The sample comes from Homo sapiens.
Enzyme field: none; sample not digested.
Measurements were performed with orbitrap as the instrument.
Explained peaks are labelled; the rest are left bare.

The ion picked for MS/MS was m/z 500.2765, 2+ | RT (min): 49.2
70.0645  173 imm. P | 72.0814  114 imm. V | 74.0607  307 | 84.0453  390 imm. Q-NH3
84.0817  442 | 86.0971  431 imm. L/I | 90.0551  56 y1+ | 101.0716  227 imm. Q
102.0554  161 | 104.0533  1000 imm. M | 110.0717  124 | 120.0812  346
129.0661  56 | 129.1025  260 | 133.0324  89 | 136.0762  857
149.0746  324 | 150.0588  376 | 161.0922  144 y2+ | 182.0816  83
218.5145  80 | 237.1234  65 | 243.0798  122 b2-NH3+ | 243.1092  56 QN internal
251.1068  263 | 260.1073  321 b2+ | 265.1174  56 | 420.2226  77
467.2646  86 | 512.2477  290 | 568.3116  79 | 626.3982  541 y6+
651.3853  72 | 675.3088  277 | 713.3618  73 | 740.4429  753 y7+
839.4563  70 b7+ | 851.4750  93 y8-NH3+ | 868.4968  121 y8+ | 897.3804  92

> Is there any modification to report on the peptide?
Nope.

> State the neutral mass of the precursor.
Taking the proton mass 1.00728 off the m/z and then multiplying by 2 gives 998.538 Da.

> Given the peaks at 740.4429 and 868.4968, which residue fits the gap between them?
Measured gap 128.0539 versus residue mass 128.0586: a match to glutamine (Q).

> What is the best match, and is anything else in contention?
MQNPRVLAA (99%)

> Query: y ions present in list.
y1, y2, y6, y7 and y8.